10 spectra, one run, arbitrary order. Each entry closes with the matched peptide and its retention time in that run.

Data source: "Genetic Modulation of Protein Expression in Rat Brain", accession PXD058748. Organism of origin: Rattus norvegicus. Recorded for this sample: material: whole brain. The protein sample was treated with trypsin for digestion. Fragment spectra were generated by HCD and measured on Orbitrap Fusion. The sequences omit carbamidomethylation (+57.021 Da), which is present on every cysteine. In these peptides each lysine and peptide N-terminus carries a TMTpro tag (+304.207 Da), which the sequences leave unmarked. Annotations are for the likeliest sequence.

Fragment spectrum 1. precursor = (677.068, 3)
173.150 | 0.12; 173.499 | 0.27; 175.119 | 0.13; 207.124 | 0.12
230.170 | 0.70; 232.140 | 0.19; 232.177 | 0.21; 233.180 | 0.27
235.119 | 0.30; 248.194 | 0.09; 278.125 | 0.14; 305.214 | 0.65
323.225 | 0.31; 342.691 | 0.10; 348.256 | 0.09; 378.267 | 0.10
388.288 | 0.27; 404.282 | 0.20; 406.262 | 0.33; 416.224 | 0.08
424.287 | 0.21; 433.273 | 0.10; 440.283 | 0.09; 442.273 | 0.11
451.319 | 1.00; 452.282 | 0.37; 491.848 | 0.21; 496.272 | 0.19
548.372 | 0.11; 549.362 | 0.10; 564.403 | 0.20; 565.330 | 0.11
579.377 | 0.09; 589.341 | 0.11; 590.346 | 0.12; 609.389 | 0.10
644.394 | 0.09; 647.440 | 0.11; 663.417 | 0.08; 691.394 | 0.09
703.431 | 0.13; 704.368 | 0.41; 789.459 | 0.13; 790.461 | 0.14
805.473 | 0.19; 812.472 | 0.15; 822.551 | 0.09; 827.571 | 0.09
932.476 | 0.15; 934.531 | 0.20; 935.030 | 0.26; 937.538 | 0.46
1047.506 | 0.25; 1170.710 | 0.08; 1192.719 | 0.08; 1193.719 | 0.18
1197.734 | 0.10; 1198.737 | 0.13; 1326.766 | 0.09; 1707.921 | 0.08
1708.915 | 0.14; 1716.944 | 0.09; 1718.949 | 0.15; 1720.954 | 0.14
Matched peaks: y1 451.319, y3++ 491.848, y4++ 549.362, y6++ 663.417, y8++ 789.459, b1 452.282, b2 589.341, b3 704.368, b5 932.476, b6 1047.506, a1 424.287, tag ion 305.214
Best match: FHDIDDVKK (confidence 99%)
tR = 47.0 min

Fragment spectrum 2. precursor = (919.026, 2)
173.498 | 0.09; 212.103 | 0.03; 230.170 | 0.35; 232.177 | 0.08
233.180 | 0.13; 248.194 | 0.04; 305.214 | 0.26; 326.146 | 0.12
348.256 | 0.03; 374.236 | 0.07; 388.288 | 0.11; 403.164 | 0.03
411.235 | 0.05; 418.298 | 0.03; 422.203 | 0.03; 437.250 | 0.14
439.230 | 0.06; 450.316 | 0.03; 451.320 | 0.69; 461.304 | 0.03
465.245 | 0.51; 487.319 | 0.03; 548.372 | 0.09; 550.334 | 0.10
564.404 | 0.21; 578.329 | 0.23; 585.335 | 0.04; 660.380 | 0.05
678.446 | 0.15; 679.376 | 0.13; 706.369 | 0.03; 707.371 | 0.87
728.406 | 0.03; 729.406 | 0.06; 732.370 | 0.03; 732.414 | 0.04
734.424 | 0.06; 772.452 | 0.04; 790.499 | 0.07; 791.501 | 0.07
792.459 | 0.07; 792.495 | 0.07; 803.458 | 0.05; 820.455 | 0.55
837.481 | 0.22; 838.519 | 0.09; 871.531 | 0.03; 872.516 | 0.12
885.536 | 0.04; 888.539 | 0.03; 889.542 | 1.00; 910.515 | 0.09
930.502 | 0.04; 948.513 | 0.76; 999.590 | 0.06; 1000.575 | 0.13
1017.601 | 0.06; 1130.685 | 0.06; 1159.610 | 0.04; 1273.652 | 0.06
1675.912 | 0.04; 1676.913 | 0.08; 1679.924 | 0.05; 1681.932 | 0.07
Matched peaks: y1 451.320, y2 564.404, y3 678.446, y4 792.495, y5 889.542, y6 1017.601, y7 1130.685, b1 465.245, b2 578.329, b3 707.371, b4 820.455, b5 948.513, b7 1159.610, b8 1273.652, y5-NH3 872.516, y6-NH3 1000.575, b5-H2O 930.502, a1 437.250, a2 550.334, a3 679.376, a4 792.459, prec-NH3++ 910.515, internal-PN 212.103, internal-PNN 326.146, internal-PNNL 439.230, tag ion 305.214
Best match: CLELQPNNLK (confidence 99%)
tR = 63.9 min

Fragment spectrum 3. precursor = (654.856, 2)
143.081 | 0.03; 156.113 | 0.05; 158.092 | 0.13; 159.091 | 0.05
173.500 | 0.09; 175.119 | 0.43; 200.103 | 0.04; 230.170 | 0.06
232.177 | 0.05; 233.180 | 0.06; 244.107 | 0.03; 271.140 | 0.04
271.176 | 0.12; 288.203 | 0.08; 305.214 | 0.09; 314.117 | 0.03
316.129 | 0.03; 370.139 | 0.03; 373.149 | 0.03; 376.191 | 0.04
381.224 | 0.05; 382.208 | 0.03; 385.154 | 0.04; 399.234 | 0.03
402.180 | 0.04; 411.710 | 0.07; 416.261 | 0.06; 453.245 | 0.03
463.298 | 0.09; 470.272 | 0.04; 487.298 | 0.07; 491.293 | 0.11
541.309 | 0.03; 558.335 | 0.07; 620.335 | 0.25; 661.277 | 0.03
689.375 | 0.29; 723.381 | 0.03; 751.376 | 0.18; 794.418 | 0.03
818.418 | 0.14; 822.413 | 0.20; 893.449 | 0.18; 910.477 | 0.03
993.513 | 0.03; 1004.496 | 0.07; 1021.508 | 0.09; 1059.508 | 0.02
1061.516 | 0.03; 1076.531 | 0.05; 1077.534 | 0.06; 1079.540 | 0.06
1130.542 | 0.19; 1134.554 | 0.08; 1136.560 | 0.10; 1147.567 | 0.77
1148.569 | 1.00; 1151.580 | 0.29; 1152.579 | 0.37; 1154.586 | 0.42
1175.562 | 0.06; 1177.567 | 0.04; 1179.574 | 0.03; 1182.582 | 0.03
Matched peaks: y1 175.119, y2 288.203, y3 416.261, y4 487.298, y5 558.335, y6 689.375, y7 818.418, b1 491.293, b2 620.335, b3 751.376, b4 822.413, b5 893.449, b6 1021.508, y1-NH3 158.092, y2-NH3 271.176, y3-NH3 399.234, y4-NH3 470.272, y5-NH3 541.309, a1 463.298, a3 723.381, a4 794.418, a6 993.513, internal-AAQ 271.140, internal-MAAQ 402.180, immonium W 159.091, tag ion 305.214
Best match: WEMAAQLR (confidence 99%)
tR = 61.1 min

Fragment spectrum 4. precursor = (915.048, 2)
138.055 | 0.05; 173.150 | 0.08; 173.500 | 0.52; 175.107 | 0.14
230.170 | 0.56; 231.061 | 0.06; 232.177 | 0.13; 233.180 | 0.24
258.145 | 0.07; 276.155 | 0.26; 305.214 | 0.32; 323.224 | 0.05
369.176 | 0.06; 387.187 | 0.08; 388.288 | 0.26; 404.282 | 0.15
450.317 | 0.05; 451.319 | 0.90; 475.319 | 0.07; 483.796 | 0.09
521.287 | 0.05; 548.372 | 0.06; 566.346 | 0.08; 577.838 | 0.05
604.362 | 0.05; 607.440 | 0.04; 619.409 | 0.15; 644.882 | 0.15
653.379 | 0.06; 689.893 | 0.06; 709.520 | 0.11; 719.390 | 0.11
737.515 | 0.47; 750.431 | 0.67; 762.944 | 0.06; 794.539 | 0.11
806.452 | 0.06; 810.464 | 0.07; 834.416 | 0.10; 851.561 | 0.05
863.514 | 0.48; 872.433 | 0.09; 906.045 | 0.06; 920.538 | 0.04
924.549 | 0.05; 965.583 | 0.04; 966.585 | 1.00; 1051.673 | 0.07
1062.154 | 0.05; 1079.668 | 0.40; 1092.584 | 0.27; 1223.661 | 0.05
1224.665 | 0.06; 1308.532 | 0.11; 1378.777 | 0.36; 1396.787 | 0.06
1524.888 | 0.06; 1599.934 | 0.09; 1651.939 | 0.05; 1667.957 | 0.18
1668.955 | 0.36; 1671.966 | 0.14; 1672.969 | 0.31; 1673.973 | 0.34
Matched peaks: y1 451.319, y2 566.346, y3 653.379, y4 750.431, y5 863.514, y8 1092.584, b1 737.515, b2 794.539, b3 851.561, b4 966.585, b4++ 483.796, b5 1079.668, b8 1378.777, b8++ 689.893, a1 709.520, a5 1051.673, prec-H2O++ 906.045, tag ion 305.214
Best match: KGGDLPSDK (confidence 99%)
tR = 30.5 min

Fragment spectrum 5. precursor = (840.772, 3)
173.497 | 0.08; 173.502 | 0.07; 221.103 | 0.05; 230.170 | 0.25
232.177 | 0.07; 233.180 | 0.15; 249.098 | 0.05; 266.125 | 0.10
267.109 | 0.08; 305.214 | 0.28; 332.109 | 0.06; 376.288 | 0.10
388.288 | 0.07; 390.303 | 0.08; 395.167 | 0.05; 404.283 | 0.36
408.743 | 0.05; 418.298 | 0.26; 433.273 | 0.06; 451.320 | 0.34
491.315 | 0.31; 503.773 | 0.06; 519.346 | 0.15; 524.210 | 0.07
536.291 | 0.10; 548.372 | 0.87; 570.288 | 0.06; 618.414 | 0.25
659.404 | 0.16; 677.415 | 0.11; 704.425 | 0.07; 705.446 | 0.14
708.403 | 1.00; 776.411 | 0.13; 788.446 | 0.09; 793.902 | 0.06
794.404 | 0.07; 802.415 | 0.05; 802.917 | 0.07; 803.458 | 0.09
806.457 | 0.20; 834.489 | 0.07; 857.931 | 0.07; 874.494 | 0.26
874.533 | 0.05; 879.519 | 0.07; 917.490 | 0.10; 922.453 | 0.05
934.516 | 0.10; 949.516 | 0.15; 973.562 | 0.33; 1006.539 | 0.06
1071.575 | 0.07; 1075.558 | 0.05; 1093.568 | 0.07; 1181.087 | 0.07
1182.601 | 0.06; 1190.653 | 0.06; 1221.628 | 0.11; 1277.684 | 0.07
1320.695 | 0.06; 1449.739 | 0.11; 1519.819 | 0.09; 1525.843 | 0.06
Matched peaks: y1 451.320, y2 548.372, y3 677.415, y4 806.457, y5 934.516, y6 1071.575, y6++ 536.291, b1 418.298, b2 519.346, b3 618.414, b4 705.446, b5 834.489, b6 949.516, b7 1006.539, b8 1093.568, b9 1221.628, b10 1320.695, b11 1449.739, b12++ 793.902, b13++ 857.931, b14++ 922.453, y3-H2O 659.404, y4-H2O 788.446, y5-NH3 917.490, y7-H2O 1182.601, b8-H2O 1075.558, a1 390.303, internal-EH-H2O 249.098, internal-HQ 266.125, internal-EH 267.109, internal-SED 332.109, internal-EHQ 395.167, internal-EHQE 524.210, tag ion 305.214, b12++ 13C 794.404
Best match: LTVSEDGSQVEHQEEPK (confidence 99%)
tR = 38.4 min

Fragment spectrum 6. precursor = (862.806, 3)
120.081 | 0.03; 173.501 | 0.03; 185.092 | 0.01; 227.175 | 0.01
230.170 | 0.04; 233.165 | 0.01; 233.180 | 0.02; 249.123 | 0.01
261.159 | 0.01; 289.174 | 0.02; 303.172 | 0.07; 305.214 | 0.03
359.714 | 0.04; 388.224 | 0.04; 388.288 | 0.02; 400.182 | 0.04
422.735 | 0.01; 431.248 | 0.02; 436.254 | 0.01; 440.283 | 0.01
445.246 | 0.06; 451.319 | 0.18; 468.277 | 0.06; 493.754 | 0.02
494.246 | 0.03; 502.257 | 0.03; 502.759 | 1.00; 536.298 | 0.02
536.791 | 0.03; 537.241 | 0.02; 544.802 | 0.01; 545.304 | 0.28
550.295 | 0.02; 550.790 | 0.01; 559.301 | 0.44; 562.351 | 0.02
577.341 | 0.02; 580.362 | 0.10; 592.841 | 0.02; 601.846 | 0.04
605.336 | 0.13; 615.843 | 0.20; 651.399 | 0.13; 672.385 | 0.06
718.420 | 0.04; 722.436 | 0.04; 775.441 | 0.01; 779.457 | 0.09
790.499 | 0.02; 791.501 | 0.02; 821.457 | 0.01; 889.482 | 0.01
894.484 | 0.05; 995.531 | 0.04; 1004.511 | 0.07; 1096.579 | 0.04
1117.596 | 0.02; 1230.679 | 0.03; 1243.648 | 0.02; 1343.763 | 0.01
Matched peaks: y1 451.319, y2 580.362, y3 651.399, y4 722.436, y5 779.457, y6 894.484, y7 995.531, y8 1096.579, y9 1243.648, b1 468.277, b2 605.336, b2++ 303.172, b3 718.420, b3++ 359.714, b4 775.441, b4++ 388.224, b5 889.482, b5++ 445.246, b6 1004.511, b6++ 502.759, b7 1117.596, b7++ 559.301, b8 1230.679, b8++ 615.843, b9 1343.763, b9++ 672.385, y2-H2O 562.351, b6-H2O++ 493.754, b6-NH3++ 494.246, b7-H2O++ 550.295, b7-NH3++ 550.790, a1 440.283, a2 577.341, internal-II 227.175, internal-LF-CO 233.165, internal-FT 249.123, internal-LF 261.159, internal-LGND 400.182, immonium F 120.081, tag ion 305.214
Best match: YHLGNDIILFTTDGAAEK (confidence 99%)
tR = 91.1 min

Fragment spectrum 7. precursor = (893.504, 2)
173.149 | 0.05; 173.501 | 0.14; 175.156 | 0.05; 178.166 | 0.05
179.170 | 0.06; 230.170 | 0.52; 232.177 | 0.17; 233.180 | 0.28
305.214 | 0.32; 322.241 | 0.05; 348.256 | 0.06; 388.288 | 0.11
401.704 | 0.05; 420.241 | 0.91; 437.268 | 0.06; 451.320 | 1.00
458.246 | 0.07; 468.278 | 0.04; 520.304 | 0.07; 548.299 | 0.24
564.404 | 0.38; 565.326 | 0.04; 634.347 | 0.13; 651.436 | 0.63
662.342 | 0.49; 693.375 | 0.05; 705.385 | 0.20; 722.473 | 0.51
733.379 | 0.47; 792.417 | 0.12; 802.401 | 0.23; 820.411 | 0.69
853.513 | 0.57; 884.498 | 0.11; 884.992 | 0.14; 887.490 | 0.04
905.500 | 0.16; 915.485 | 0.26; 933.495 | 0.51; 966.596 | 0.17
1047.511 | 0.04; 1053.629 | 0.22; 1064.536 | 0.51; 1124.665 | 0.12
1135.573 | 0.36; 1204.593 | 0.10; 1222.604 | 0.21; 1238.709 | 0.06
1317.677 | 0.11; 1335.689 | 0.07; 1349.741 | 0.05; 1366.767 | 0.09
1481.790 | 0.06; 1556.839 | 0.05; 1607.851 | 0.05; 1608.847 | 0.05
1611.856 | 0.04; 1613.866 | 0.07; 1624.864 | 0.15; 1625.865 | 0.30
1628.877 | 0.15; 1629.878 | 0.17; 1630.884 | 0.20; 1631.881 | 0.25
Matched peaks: y1 451.320, y2 564.404, y3 651.436, y4 722.473, y5 853.513, y6 966.596, y7 1053.629, y8 1124.665, y9 1238.709, y10 1366.767, b1 420.241, b2 548.299, b3 662.342, b4 733.379, b5 820.411, b6 933.495, b7 1064.536, b8 1135.573, b9 1222.604, b10 1335.689, y10-NH3 1349.741, b5-H2O 802.401, b6-H2O 915.485, b7-NH3 1047.511, b9-H2O 1204.593, b10-H2O 1317.677, a2 520.304, a3 634.347, a4 705.385, a5 792.417, a6 905.500, prec-H2O++ 884.498, prec-NH3++ 884.992, tag ion 305.214
Best match: DQNASIMASLK (confidence 99%)
tR = 63.7 min

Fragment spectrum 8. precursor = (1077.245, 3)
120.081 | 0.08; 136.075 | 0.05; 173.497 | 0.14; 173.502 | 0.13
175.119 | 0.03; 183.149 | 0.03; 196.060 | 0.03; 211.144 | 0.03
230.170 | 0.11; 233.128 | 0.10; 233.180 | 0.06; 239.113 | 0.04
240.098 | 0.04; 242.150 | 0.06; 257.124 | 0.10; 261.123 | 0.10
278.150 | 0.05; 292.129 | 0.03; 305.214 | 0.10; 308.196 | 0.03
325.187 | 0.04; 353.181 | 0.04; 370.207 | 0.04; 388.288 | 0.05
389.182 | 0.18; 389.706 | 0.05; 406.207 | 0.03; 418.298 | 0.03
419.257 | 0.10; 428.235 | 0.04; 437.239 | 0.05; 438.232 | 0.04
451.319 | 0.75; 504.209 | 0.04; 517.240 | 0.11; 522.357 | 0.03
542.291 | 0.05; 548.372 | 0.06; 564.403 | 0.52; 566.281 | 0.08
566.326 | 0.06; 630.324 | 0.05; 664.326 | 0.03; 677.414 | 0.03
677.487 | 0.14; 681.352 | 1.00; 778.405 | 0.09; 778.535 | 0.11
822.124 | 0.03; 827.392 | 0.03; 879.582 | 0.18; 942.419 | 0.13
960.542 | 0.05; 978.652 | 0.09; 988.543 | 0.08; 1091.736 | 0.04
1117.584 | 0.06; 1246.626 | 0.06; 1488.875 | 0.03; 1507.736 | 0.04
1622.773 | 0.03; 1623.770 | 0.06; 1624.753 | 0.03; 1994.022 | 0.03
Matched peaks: y1 451.319, y2 564.403, y3 677.487, y4 778.535, y5 879.582, y6 978.652, y7 1091.736, b1 419.257, b2 566.326, b3 681.352, b4 778.405, b6 988.543, b7 1117.584, b8 1246.626, b10 1507.736, b11 1622.773, b3-NH3 664.326, a6 960.542, internal-PI-CO 183.149, internal-PI 211.144, internal-PY-CO 233.128, internal-QL 242.150, internal-QQ 257.124, internal-PY 261.123, internal-YQ 292.129, internal-PPI 308.196, internal-QQL 370.207, internal-PYQ 389.182, internal-PPIE 437.239, internal-DPYQ 504.209, internal-PYQQ 517.240, internal-PPIEE 566.281, internal-PYQQL 630.324, immonium F 120.081, immonium Y 136.075, tag ion 305.214, b11 13C 1623.770
Best match: NFDPPIEEFNDPYQQLVTTLIK (confidence 99%)
tR = 100.0 min

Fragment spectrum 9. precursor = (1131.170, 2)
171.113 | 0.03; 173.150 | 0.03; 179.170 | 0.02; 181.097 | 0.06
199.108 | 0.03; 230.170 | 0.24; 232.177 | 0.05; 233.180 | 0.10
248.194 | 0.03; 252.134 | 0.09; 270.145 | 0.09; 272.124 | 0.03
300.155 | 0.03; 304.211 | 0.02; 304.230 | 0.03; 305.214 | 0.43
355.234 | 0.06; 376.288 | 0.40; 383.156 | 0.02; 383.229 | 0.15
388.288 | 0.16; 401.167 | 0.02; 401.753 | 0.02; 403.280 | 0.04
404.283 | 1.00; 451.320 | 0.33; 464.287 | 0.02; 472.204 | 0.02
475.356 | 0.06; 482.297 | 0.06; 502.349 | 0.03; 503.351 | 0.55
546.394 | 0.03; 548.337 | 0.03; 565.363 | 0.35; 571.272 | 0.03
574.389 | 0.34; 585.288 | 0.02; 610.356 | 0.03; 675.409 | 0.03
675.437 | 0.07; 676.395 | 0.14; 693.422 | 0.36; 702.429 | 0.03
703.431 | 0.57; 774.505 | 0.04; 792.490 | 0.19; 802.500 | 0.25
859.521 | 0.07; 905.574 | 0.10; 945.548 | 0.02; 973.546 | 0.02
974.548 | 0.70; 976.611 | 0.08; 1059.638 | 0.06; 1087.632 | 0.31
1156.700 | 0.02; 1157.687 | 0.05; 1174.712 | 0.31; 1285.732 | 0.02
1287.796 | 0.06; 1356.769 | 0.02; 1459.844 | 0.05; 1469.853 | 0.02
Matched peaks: y1 451.320, y2 565.363, y3 693.422, y4 792.490, y5 905.574, y6 976.611, y8 1174.712, y9 1287.796, y11 1459.844, b1 404.283, b2 503.351, b3 574.389, b4 703.431, b5 802.500, b6 859.521, b7 974.548, b8 1087.632, b10 1285.732, b11 1356.769, b12 1469.853, y2-NH3 548.337, y3-H2O 675.409, y3-NH3 676.395, y8-H2O 1156.700, y8-NH3 1157.687, a1 376.288, a2 475.356, a3 546.394, a4 675.437, a5 774.505, a8 1059.638, internal-VA 171.113, internal-PT-H2O 181.097, internal-PT 199.108, internal-PTA-H2O 252.134, internal-PTA 270.145, internal-VGD 272.124, internal-VAE 300.155, internal-IPTA 383.229, internal-EVGD 401.167, internal-PTALV 482.297, internal-PTALVQ 610.356, tag ion 305.214
Best match: VVAEVGDIPTALVQNK (confidence 99%)
tR = 92.2 min

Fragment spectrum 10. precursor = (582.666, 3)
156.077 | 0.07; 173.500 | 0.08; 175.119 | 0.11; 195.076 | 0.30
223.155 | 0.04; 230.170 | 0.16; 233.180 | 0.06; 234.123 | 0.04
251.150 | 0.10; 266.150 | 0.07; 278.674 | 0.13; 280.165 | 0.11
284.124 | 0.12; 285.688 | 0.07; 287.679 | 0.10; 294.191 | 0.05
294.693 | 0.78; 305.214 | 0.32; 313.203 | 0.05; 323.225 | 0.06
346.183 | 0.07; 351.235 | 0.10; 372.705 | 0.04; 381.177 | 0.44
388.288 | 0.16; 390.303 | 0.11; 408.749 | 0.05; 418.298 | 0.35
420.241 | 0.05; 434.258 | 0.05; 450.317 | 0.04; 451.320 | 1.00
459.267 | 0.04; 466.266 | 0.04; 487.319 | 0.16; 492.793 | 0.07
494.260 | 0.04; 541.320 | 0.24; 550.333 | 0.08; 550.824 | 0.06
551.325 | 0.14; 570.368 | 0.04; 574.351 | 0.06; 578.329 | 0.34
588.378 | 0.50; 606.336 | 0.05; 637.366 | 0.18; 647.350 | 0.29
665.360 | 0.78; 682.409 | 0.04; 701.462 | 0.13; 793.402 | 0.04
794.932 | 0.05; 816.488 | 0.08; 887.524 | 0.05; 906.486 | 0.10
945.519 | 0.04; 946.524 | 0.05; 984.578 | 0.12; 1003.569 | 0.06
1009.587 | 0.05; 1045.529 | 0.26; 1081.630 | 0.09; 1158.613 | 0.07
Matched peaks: y1 451.320, y2 588.378, y2++ 294.693, y3 701.462, y3++ 351.235, y4 816.488, y4++ 408.749, y5 887.524, y6 984.578, y6++ 492.793, y7 1081.630, y7++ 541.320, b1 418.298, b2 578.329, b3 665.360, b7 1045.529, b8 1158.613, y2-H2O 570.368, b3-H2O 647.350, a1 390.303, a2 550.333, a3 637.366, internal-LH-CO 223.155, internal-LH 251.150, internal-PPA 266.150, internal-PAD 284.124, internal-PPAD 381.177, internal-PPADL 494.260, tag ion 305.214
Best match: LCSPPADLHK (confidence 99%)
tR = 43.2 min